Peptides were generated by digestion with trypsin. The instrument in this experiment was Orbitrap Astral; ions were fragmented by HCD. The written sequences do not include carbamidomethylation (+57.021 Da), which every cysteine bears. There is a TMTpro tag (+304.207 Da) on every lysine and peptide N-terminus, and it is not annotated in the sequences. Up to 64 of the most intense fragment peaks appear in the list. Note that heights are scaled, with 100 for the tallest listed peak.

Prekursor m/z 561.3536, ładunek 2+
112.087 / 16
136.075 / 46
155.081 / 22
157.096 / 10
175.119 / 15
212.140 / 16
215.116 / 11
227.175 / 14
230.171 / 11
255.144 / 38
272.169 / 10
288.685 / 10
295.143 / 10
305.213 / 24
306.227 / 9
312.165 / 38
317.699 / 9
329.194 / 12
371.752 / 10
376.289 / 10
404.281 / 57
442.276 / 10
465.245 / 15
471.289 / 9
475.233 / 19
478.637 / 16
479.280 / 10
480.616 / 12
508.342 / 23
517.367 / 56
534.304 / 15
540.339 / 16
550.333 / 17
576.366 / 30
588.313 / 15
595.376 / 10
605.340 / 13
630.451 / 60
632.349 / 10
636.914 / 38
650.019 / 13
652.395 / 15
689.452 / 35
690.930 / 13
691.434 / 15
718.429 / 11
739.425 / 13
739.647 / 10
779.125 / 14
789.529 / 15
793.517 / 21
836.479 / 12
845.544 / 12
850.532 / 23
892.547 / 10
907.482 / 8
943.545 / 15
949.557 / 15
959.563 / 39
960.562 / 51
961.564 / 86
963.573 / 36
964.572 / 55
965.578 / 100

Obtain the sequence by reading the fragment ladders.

Precursor m/z = 561.3536, charge = 2+, neutral mass = 1120.693 Da.

y-ion series, C-terminus onward, starting at 19.018 (water plus a proton):
y1 175.119: +156.101 = R
y2 272.169: +97.050 = P
y3 329.194: +57.025 = G
y5 605.340: +276.146 = a gap that may be L/I + Y (this step gives no order)
y6 718.429: +113.089 = L/I
Mass difference, last y ion to MH+: 403.27 = V with the terminal +304.21

We read the b series from the N-terminus, starting from a proton (1.007):
b1 404.281: +403.274 = V with the terminal +304.21
b2 517.367: +113.086 = L/I
b3 630.451: +113.084 = L/I
b4 793.517: +163.066 = Y
b5 850.532: +57.015 = G
Subtracting water and the last b ion from MH+: 253.16 = a gap that may be P + R (this step gives no order)

The match is the peptide VLLYGPR. Its calculated mass is 1120.693 Da. Caveat: nothing in these steps tells L from I.

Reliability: 98%
Fragment assignments: R-NH3 immonium = 112.087 | Y immonium = 136.075 | y1 = 175.119 | y2-NH3 = 255.144 | y2 = 272.169 | cleaved tag = 305.213 | y3-NH3 = 312.165 | y3 = 329.194 | a1 = 376.289 | b1 = 404.281 | y4-NH3 = 475.233 | b2 = 517.367 | y5-NH3 = 588.313 | y5 = 605.340 | b3 = 630.451 | y6 = 718.429 | b4 = 793.517 | b5 = 850.532